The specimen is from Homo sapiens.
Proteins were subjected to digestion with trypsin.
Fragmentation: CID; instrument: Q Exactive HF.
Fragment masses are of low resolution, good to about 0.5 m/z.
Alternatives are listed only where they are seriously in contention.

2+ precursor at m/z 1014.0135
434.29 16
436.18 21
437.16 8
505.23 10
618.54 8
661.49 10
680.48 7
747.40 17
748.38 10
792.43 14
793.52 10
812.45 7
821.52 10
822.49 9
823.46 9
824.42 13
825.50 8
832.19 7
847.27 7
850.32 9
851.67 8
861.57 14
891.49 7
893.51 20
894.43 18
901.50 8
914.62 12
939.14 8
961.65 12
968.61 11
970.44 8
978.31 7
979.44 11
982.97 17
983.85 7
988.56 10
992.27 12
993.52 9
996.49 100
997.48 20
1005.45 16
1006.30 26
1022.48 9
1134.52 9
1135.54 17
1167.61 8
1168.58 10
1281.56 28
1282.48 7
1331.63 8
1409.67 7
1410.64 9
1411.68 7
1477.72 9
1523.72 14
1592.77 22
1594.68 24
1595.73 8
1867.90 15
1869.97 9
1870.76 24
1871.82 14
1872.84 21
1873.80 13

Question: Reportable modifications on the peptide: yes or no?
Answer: Yes: a TMTpro tag on the N-terminus and carbamidomethylation on C6.

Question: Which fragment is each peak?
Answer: {"436.18": "y3", "792.43": "y6", "893.51": "y7", "1409.67": "y11", "434.29": "b1", "505.23": "b2", "618.54": "b3", "747.40": "b4", "861.57": "b5", "1134.52": "b7", "988.56": "y8-H2O", "1331.63": "b9-NH3", "993.52": "a6", "437.16": "y3 M+1", "748.38": "b4 M+1"}

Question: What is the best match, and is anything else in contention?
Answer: (+304.21)-EALENC(+57.02)ITLQDFNR
Certainty: 99%

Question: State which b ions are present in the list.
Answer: b1, b2, b3, b4, b5 and b7.

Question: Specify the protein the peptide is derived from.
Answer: Condensin complex subunit 3 (NCAPG, Q9BPX3), residues 504 to 517.